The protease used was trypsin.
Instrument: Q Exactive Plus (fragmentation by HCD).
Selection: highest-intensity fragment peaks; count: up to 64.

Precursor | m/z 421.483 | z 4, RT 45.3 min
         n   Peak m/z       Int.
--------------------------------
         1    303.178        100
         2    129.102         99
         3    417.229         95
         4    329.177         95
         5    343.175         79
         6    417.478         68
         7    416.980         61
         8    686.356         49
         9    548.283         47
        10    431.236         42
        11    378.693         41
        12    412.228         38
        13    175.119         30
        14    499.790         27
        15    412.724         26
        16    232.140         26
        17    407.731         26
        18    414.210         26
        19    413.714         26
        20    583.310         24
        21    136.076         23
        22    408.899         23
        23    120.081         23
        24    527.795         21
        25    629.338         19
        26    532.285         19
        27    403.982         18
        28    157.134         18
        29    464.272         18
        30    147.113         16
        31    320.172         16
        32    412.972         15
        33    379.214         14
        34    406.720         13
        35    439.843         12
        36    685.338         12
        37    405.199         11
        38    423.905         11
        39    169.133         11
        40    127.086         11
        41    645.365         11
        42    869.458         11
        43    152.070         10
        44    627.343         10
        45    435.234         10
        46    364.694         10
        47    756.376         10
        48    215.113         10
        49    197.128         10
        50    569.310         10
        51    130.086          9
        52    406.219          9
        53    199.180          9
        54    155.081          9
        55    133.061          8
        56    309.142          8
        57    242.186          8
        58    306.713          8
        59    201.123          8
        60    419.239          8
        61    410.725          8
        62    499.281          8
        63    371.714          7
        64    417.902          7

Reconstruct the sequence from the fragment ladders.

Precursor record: m/z 421.483 | charge 4+ | neutral mass 1681.903 Da.

y ions: C-terminus first, starting mass water plus a proton (19.018):
y1 175.119: +156.101 = R
y2 232.140: +57.021 = G
y3 303.178: +71.038 = A
y4 431.236: +128.058 = Q
y5 532.285: +101.049 = T
y6 629.338: +97.053 = P
y7 686.356: +57.018 = G
Subtract the last y ion from the whole peptide (MH+): 996.55 = an open gap

b series (read from the N-terminus; start 1.007, a proton):
b2 320.172: +319.165 = a gap, perhaps R + Y
b3 419.239: +99.067 = V
b4 548.283: +129.044 = E
b5 685.338: +137.055 = H
b6 756.376: +71.038 = A
b7 869.458: +113.082 = L/I

Given the precursor mass, the b ion at 869.458 and the y ion at 686.356 break bonds that are 128.10 apart: K

Result: [gap 319.165]VEHALKGPTQAGR, incomplete where a mass is shown. L = Leu or Ile.

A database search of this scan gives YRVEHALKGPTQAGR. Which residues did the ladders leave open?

- YR: calculated 319.164, observed 319.165
Peptide mass: 1681.901 Da (calculated).

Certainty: 99%
Fragment matches:
* 127.086 = int. GP-CO
* 136.076 = immonium Y
* 155.081 = int. GP
* 175.119 = y1
* 215.113 = y2-NH3
* 232.140 = y2
* 242.186 = int. LK
* 303.178 = y3
* 320.172 = b2
* 343.175 = b5++
* 378.693 = b6++
* 379.214 = y11+++
* 407.731 = y8++
* 414.210 = y4-NH3
* 416.980 = precursor-H2O++++
* 417.229 = precursor-NH3++++
* 417.478 = precursor-NH3++++ isotope
* 419.239 = b3
* 431.236 = y4
* 435.234 = b7++
* 464.272 = y9++
* 499.281 = b8++
* 499.790 = y10++
* 527.795 = b9++
* 532.285 = y5
* 548.283 = b4
* 629.338 = y6
* 685.338 = b5
* 686.356 = y7
* 756.376 = b6
* 869.458 = b7